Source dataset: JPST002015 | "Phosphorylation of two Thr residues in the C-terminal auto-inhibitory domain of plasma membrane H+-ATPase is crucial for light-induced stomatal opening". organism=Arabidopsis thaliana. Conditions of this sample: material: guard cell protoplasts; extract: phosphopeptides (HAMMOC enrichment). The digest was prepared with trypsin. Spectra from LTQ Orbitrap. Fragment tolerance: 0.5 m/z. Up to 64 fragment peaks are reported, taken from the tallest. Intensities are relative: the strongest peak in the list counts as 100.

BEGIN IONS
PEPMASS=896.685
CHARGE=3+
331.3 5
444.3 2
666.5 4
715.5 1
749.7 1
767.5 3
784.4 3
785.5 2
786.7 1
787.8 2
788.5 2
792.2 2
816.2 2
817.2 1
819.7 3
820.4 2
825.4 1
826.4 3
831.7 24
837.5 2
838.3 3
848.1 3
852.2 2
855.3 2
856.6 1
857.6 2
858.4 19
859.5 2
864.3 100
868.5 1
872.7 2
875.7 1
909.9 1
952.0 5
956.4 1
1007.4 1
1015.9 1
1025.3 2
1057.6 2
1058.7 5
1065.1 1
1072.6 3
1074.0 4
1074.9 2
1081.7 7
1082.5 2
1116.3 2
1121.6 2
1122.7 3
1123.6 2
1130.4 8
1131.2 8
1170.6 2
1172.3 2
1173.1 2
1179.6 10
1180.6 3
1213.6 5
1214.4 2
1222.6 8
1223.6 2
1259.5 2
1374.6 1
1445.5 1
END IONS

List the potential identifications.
{"GGDVES(ph)GKS(ph)EHADSDSDTFYIPSK": "85%", "GGDVES(ph)GKSEHADS(ph)DSDTFYIPSK": "5%"}

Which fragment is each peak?
* 331.3 = y_3
* 1179.6 = b_21^2
* 666.5 = b_13-H3PO4^2
* 767.5 = b_15-H3PO4^2
* 1074.0 = b_20-H3PO4^2
* 1130.4 = b_21-H3PO4^2
* 1222.6 = b_23-H3PO4^2
* 864.3 = precursor-H3PO4^3

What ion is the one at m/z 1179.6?
m/z 1179.6 is labelled b_21^2, which refers to the first 21 residues (GGDVESGKSEHADSDSDTFYI), charge 2+.